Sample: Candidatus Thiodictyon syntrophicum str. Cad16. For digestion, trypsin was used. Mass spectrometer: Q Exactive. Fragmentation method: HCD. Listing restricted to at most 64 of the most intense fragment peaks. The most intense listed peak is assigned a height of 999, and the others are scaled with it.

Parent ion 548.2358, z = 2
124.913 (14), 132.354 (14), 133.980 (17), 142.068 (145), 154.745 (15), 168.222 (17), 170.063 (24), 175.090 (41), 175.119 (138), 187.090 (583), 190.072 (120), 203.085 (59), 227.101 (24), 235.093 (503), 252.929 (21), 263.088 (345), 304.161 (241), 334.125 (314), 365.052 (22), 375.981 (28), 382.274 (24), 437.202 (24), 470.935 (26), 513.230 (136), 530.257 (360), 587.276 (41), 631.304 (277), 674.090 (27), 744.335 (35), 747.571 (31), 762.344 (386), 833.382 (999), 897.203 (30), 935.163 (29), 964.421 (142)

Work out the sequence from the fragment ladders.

Precursor at m/z 548.2358 and 2+, hence neutral mass 1094.457 Da.

The y series goes from the C-terminus, and its starting value is water plus a proton (19.018):
y1 175.119: +156.101 = R
y2 304.161: +129.042 = E
y4 530.257: +226.096 = a gap, perhaps E + P
y5 631.304: +101.047 = T
y6 762.344: +131.040 = M
y7 833.382: +71.038 = A
y8 964.421: +131.039 = M
Subtract the last y ion from the whole peptide (MH+): 131.04 = M

With a proton (1.007) as the starting point, the b ladder from the N-terminus reads:
b2 263.088: +262.081 = a gap, perhaps D + F, or D + M(+15.99), or M + M
b3 334.125: +71.037 = A

Together the steps give MMAMT{226.096}ER, with each open stretch written as its mass.

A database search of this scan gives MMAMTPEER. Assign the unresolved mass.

PE weighs 226.095, for the gap of 226.096.
The peptide's calculated mass is 1094.456 Da.

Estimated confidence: almost certain
Ions assigned: 175.090 internal MA-CO, 175.119 y1, 203.085 internal MA, 227.101 internal PE, 235.093 a2, 263.088 b2, 304.161 y2, 334.125 b3, 513.230 y4-NH3, 530.257 y4, 631.304 y5, 744.335 y6-H2O, 762.344 y6, 833.382 y7, 964.421 y8